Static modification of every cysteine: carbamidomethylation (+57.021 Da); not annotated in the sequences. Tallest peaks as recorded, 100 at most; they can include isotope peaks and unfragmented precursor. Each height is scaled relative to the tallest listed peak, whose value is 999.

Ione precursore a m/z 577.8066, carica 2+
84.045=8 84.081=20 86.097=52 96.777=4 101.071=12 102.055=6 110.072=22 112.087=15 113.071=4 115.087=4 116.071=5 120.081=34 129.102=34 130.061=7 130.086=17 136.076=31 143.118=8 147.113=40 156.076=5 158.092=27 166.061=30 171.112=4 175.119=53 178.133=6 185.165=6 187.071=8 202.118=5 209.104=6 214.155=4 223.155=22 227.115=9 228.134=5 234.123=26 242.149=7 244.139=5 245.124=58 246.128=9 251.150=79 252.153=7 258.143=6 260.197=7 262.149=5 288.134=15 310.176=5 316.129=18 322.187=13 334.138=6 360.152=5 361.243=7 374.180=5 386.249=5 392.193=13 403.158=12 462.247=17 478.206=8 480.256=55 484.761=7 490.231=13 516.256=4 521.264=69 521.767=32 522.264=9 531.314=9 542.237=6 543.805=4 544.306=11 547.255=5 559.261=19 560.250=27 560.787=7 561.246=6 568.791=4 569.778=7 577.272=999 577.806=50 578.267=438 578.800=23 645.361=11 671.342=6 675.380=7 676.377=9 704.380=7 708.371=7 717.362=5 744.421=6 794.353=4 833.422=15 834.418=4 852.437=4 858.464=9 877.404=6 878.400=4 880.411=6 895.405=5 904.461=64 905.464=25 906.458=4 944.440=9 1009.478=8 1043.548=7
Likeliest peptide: LHAEVDETIK (99%)
Calculated monoisotopic mass: 1153.5979 Da; Observed mass: 1153.599 Da
Ion assignments: b2 251.150, y9++ 521.264, y8 904.461, imm(L/I) 86.097, precursor++ 577.806, y1 147.113, y1-H2O 129.102, y9++ M+1 521.767, y8 M+1 905.464, a2 223.155, imm(H) 110.072, imm(K-NH3) 84.081, y1-NH3 130.086, y7 833.422, b3 322.187, y9++ M+2 522.264, imm(E-H2O) 84.045, b2 M+1 252.153, y3 361.243, y6 704.380, y2 260.197, imm(E) 102.055, b8-H2O 877.404, b8 895.405, y7 M+1 834.418, b8-H2O M+1 878.400

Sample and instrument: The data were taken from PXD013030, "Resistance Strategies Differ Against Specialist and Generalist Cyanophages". Sample details: organism: Synechococcus; treatment: cyanophage infection. The protease used was trypsin. Spectra from Q Exactive, fragmentation method HCD.